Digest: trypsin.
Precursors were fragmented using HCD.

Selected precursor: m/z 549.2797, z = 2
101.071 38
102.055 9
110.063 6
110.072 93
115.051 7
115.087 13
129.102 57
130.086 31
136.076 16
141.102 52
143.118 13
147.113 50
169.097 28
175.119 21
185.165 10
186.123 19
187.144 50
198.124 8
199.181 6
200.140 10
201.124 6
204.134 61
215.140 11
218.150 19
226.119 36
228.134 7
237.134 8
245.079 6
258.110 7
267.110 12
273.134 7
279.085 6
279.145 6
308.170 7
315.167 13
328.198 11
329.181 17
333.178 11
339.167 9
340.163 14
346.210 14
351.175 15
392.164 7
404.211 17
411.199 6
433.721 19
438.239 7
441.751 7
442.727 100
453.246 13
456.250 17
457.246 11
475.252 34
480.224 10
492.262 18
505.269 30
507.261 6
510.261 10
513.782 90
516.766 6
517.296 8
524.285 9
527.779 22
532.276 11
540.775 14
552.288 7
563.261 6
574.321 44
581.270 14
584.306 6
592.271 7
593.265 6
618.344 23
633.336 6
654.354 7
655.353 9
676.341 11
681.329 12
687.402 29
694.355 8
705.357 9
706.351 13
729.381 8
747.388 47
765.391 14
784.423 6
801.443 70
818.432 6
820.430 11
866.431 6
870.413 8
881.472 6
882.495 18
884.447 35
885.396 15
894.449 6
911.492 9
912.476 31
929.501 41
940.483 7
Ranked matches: {"[+43.0058]-AVHETIAEGK": 0.90}
PTMs: carbamylation on the N-terminus | Calculated mass: 1096.5513 Da | Matched intensity: 39% | Cleavages seen: 9 of 9
Peak annotations:
mz,ion
102.055,immonium E
110.072,immonium H
115.051,b1
129.102,y1-18
130.086,y1-17
147.113,y1
186.123,a2
204.134,y2
258.110,AEG internal
315.167,y3-18
333.178,y3
351.175,b3
404.211,y4
433.721,y8-18(2+)
442.727,y8(2+)
480.224,b4
492.262,y9(2+)
517.296,y5
540.775,precursor-17(2+)
563.261,b5-18
581.270,b5
618.344,y6
676.341,b6-18
694.355,b6
729.381,y7-18
747.388,y7
765.391,b7
866.431,y8-18
884.447,y8